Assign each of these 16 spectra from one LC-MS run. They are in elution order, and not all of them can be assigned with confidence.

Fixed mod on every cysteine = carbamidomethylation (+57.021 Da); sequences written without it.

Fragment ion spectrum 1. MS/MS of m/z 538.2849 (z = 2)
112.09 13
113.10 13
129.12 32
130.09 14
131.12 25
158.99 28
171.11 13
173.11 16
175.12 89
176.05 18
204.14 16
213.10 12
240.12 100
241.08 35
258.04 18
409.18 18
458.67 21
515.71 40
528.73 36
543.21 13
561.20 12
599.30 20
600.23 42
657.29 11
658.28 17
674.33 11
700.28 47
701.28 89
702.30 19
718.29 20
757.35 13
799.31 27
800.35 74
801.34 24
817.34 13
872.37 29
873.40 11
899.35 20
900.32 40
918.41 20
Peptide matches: unidentified

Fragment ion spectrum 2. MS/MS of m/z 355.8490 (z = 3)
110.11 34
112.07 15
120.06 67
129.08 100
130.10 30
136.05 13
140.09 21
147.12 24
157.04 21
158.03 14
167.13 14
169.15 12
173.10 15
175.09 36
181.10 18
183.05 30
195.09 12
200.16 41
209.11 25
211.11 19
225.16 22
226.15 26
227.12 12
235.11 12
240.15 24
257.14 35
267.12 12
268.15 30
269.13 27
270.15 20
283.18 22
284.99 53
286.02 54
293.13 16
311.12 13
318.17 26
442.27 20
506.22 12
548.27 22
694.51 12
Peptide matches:
#1 ERFDSLGNK (0.55)
Peak labels: 120.06 [Imm-F], 129.08 [y1-18], 147.12 [y1], 268.15 [b2-18], 286.02 [b2], 318.17 [y3 or b5(2+)], 548.27 [b4]

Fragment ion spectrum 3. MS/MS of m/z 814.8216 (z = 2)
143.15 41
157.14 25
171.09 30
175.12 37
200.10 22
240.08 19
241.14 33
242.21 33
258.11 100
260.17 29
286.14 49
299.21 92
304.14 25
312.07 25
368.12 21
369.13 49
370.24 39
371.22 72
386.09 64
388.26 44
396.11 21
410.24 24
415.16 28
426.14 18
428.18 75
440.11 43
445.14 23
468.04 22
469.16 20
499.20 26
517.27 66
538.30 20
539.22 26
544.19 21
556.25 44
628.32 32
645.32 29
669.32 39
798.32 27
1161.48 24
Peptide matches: no confident match

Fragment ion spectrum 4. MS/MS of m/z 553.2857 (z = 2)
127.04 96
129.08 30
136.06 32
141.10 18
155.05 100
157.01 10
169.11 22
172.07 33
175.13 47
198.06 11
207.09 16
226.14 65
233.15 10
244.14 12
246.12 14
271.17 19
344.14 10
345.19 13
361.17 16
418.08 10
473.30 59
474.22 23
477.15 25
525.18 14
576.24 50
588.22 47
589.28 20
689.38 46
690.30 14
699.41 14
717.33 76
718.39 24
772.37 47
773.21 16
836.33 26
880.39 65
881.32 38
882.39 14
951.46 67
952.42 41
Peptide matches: none found

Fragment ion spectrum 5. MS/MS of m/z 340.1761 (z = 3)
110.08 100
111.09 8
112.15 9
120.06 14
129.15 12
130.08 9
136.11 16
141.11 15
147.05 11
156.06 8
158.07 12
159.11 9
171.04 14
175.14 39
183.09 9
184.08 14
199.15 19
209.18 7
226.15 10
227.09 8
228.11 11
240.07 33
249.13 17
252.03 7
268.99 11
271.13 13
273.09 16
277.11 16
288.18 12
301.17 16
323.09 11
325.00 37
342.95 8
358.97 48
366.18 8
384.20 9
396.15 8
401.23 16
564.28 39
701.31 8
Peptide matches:
#1 ADMHYIIR (0.90)
Calculated monoisotopic mass: 1017.5066 Da
Intensity explained: 41%
Bonds covered: 5 of 7
Peak labels: 110.08 [Imm-H], 136.11 [Imm-Y], 158.07 [y1-17], 175.14 [y1], 228.11 [b4(2+)], 271.13 [y2-17], 288.18 [y2], 366.18 [b6(2+)], 384.20 [y3-17], 401.23 [y3], 564.28 [y4], 701.31 [y5]

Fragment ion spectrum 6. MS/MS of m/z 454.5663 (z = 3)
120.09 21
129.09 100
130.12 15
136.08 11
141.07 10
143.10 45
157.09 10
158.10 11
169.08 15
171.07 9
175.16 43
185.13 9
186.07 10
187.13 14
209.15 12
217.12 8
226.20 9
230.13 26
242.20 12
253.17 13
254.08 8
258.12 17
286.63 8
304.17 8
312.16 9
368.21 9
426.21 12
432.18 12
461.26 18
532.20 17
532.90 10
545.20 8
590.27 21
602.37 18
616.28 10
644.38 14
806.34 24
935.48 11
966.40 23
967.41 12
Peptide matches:
#1 AAVADCLAATDKR (0.65)
Peak labels: 143.10 [b2], 157.09 [y1-18 or b4(2+)], 158.10 [y1-17], 175.16 [y1], 242.20 [b3], 590.27 [y5]

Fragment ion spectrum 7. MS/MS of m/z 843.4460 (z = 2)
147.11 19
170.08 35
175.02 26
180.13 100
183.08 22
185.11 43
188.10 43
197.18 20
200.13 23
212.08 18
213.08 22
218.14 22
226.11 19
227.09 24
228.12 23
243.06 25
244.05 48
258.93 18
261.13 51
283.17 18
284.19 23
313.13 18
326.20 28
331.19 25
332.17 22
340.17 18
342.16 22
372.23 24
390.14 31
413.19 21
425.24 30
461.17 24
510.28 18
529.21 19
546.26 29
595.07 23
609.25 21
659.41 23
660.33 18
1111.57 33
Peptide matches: unassigned

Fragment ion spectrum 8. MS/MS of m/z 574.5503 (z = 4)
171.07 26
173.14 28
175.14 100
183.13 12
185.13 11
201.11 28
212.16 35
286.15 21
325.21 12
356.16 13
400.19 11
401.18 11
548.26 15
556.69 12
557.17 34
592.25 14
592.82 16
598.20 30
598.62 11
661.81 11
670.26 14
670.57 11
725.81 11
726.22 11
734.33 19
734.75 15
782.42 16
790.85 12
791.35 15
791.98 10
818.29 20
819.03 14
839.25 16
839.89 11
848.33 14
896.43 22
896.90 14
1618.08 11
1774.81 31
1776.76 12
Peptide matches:
#1 LSSTDPNLQNIPVRNEEGRR (0.90)
Calculated monoisotopic mass: 2294.1727 Da
Intensity explained: 47%
Bonds covered: 8 of 19
Peak labels: 173.14 [a2], 175.14 [y1], 183.13 [b2-18], 201.11 [b2], 557.17 [y9(2+)], 592.25 [b11(2+) or y15-18(3+)], 598.20 [y15(3+)], 661.81 [y11-17(2+) or y11-18(2+)], 670.57 [y11(2+)], 734.33 [y12(2+)], 782.42 [y13-17(2+) or y13-18(2+)], 791.35 [y13(2+)], 848.33 [y14(2+)], 896.43 [y15(2+)]

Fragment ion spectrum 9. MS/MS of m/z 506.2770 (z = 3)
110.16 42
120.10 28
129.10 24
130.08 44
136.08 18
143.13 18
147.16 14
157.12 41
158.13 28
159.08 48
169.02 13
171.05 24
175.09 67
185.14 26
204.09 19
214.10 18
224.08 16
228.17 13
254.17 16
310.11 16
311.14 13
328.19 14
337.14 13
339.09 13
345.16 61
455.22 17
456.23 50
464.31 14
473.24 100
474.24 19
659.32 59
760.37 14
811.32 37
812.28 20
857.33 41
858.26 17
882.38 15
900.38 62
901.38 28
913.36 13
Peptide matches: unassigned

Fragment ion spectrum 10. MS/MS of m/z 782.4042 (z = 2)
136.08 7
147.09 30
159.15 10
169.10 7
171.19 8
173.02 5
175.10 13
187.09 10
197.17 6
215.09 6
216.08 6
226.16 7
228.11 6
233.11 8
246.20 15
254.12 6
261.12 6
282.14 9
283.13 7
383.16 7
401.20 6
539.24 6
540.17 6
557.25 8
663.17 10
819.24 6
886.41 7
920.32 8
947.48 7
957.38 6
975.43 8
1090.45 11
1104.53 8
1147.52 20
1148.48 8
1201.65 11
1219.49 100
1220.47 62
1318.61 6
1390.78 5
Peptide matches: unassigned

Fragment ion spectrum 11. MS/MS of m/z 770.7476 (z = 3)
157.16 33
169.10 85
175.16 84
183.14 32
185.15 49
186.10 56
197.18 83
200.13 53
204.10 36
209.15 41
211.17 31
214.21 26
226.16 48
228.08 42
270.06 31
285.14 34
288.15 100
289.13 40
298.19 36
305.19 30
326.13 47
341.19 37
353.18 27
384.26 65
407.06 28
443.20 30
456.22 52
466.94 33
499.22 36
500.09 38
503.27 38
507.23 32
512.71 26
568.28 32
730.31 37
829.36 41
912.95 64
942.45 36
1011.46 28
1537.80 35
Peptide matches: none found

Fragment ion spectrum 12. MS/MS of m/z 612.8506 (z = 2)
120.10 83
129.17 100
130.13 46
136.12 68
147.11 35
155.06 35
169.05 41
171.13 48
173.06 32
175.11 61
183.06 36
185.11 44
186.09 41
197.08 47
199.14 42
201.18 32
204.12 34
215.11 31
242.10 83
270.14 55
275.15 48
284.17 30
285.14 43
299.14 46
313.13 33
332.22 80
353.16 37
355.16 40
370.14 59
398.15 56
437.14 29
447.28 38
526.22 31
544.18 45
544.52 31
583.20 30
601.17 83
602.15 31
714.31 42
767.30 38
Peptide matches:
#1 ALVNLNPEQVK (0.85)
Calculated monoisotopic mass: 1223.6874 Da
Intensity explained: 11%
Bonds covered: 5 of 10
Peak labels: 147.11 [y1], 185.11 [b2], 284.17 [b3], 398.15 [b4], 714.31 [y6]

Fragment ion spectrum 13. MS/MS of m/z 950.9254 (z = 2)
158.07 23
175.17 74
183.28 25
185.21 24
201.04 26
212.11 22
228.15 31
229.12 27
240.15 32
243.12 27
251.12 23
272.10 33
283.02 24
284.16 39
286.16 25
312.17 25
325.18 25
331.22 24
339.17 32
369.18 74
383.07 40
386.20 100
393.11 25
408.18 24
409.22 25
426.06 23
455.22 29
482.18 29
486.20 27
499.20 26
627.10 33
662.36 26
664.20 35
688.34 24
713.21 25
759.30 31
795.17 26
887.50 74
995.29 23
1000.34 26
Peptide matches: no peptide assigned

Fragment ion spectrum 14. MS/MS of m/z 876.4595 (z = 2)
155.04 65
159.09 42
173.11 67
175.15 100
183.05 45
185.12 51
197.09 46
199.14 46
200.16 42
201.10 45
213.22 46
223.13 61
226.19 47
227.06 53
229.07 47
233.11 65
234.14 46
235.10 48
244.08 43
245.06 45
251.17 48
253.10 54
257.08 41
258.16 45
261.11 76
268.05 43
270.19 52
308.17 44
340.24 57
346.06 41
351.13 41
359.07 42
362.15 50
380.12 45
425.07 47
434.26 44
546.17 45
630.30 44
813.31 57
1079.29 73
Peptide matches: no confident match

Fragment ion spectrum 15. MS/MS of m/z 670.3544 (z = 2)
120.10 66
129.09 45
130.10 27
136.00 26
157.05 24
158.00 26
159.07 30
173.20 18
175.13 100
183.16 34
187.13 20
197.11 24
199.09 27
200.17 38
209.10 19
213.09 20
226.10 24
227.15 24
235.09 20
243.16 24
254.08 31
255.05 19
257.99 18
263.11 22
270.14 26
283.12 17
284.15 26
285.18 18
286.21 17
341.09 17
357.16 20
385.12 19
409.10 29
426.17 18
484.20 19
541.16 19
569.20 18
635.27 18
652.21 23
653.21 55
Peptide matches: none found

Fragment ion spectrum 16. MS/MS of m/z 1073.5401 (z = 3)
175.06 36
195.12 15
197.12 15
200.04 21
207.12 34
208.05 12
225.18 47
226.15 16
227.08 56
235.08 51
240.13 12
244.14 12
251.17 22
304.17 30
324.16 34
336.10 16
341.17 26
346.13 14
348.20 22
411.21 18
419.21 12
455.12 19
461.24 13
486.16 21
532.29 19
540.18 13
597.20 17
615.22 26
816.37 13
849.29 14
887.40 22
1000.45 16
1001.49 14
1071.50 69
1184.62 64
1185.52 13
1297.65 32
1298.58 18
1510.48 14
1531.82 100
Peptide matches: none found

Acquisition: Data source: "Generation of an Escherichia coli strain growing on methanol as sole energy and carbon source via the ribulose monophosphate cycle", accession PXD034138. The sample is from Escherichia coli. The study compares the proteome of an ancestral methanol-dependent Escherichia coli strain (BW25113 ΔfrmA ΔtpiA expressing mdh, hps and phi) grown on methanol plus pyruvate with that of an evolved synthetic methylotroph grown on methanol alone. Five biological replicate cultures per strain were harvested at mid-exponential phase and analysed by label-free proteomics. Recorded for this sample: material: cells. Enzyme used for proteolysis: trypsin. Instrument used: Orbitrap Fusion Lumos. Expect fragment mass errors of up to 0.5 m/z.